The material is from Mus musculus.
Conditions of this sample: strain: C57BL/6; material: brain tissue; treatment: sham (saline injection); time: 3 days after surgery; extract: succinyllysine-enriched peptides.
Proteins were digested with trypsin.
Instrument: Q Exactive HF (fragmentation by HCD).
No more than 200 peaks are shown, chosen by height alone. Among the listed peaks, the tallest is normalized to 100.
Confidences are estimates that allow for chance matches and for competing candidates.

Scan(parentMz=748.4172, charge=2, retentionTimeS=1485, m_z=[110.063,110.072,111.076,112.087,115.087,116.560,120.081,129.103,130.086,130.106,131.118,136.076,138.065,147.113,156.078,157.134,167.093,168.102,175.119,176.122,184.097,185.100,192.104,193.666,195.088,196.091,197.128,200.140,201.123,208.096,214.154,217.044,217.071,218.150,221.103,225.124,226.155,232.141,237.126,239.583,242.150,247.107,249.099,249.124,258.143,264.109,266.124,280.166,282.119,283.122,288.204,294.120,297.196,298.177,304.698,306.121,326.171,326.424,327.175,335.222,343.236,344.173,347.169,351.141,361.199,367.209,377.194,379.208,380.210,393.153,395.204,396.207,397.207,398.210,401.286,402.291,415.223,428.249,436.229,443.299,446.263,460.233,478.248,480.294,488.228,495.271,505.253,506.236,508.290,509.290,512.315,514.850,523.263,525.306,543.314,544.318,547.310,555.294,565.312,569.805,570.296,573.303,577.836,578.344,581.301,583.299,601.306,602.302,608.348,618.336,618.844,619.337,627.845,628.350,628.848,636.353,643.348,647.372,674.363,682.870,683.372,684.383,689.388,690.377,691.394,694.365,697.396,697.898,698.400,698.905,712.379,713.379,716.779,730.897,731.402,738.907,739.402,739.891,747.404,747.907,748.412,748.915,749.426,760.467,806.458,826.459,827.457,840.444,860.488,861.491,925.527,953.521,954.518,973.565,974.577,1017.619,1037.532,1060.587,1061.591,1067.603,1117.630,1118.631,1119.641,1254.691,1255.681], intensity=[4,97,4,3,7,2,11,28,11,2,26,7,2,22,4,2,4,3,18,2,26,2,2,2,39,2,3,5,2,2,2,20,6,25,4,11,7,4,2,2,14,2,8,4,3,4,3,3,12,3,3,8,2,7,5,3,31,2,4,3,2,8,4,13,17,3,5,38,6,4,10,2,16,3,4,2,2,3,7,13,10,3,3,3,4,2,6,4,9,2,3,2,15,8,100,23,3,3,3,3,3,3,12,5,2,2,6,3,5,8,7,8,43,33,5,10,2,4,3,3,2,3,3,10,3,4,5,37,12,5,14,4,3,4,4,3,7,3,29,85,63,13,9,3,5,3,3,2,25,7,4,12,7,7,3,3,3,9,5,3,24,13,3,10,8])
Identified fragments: y1 147.11 | y2 218.15 | y3 446.26 | y4 543.31 | y5 690.38 | y7 860.49 | y8 973.57 | y9 1060.59 | y10 1117.63 | y11 1254.69 | y11++ 627.85 | b2 242.15 | b3 379.21 | b4 436.23 | b5 523.26 | b6 636.35 | b8 806.46 | b9 953.52 | y1-H2O 129.10 | y1-NH3 130.09 | y2-H2O 200.14 | y2-NH3 201.12 | y3-H2O 428.25 | y4-H2O 525.31 | y11-NH3++ 619.34 | y12-H2O++ 682.87 | b2-NH3 225.12 | b3-H2O 361.20 | b5-H2O 505.25 | b5-NH3 506.24 | b6-H2O 618.34 | a2 214.15 | a5 495.27 | a6 608.35 | a9 925.53 | parent-H2O++ 739.40 | parent-NH3++ 739.89 | parent++ 748.41 | internal HG-CO 167.09 | internal HG 195.09 | internal GSI 258.14 | internal HGS-H2O 264.11 | internal QH 266.12 | internal HGS 282.12 | internal PK[Succinyl]-CO 298.18 | internal PK[Succinyl] 326.17 | internal HGSI 395.20 | internal PK[Succinyl]A 397.21 | imm H 110.07 | imm F 120.08 | imm H 13C 111.08 | y1-H2O 13C 130.11 | internal HG 13C 196.09 | internal HGS 13C 283.12 | internal PK[Succinyl] 13C 327.18 | b3 13C 380.21 | internal HGSI 13C 396.21 | internal PK[Succinyl]A 13C 398.21 | y4 13C 544.32 | y11++ 13C 628.35 | y11++ 13C2 628.85 | y12-H2O++ 13C 683.37 | parent++ 13C 748.92 | y7 13C 861.49 | b9 13C 954.52 | y9 13C 1061.59 | y10 13C 1118.63 | y10 13C2 1119.64
Call: LQHGSILGFPK[Succinyl]AK, 99%
Modifications: succinylation on K11; Molecular formula: C69H110N18O19; Calculated monoisotopic mass: 1494.8195 Da; Intensity explained: 61%; Source protein: Glutamate dehydrogenase 1, mitochondrial (Glud1, P26443)